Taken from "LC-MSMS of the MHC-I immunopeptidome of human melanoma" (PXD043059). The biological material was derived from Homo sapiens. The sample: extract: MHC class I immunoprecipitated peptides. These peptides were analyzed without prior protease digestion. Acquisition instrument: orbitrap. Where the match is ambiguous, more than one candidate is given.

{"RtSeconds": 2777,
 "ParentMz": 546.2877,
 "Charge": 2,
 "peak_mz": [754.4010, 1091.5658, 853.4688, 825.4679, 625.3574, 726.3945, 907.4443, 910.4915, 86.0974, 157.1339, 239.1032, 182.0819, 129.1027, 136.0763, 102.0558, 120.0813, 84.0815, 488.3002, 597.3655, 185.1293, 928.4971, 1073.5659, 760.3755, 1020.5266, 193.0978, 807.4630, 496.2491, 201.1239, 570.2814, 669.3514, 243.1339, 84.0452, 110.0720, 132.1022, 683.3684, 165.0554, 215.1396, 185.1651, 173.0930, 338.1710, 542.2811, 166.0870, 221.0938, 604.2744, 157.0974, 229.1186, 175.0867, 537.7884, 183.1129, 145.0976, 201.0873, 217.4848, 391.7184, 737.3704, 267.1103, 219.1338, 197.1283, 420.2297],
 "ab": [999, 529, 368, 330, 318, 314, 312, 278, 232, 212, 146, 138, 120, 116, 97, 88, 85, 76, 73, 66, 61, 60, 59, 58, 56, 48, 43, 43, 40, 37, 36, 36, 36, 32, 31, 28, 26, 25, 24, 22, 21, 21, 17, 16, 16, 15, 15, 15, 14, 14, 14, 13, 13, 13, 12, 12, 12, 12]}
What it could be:
1) ALFRHEVGY	very strong, 99%
Modifications: none
Chemical formula: C51H74N14O13
Calculated mass: 1090.5560 Da
Share of listed intensity explained: 76%
Cleavages seen: 8 of 8
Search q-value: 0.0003
Observed mass: 1090.561 Da
Order not fixed by the main ion series: none
Assigned peaks: 84.0452 is imm. E-H2O, 86.0974 is imm. L/I, 102.0558 is imm. E, 110.0720 is imm. H, 120.0813 is imm. F, 129.1027 is int(VG-CO), 136.0763 is imm. Y, 157.0974 is int(VG), 157.1339 is a(2), 182.0819 is y(1), 185.1293 is b(2), 201.1239 is int(EV-CO), 221.0938 is y(2)-H2O, 229.1186 is int(EV), 239.1032 is y(2), 267.1103 is int(HE), 338.1710 is y(3), 488.3002 is b(4), 570.2814 is int(FRHE), 597.3655 is a(5), 604.2744 is y(5), 625.3574 is b(5), 737.3704 is b(6)-NH3, 754.4010 is b(6), 760.3755 is y(6), 853.4688 is b(7), 907.4443 is y(7), 910.4915 is b(8), 1020.5266 is y(8), 1091.5658 is prec